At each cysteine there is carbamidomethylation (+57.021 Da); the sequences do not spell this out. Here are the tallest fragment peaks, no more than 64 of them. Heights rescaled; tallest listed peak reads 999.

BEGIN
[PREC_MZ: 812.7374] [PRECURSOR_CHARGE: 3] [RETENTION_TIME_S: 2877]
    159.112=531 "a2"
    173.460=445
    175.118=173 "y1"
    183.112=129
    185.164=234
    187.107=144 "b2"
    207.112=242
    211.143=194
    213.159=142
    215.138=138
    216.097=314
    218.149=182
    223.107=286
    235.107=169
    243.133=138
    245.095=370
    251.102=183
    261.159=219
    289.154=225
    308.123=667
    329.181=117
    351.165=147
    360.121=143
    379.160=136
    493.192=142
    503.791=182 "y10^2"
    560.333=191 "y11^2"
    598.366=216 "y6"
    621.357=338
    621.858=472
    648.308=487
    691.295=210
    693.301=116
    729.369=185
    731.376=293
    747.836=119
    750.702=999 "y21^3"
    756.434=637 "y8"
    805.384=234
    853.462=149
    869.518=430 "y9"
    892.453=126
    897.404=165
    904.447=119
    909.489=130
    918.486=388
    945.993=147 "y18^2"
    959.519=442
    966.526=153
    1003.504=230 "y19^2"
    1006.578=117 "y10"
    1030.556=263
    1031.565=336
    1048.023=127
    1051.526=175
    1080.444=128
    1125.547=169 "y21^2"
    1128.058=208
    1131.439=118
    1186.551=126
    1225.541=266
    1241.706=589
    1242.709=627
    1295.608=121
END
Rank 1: SVPM(+15.99)DGEYGLHDIHIGTPAVVGR
Certainty: weak, 45%
Close rivals: SVPM(+15.99)DGEYGLHDLHIGTPAVVGR, weak, 45%
Observed mass: 2435.190 Da

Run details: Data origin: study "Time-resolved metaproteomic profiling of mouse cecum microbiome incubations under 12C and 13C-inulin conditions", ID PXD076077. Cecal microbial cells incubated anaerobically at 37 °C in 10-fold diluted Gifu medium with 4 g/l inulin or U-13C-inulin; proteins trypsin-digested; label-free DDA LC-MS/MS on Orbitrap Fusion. Digestion was done with trypsin. Precursors were fragmented using HCD; instrument: Orbitrap Fusion.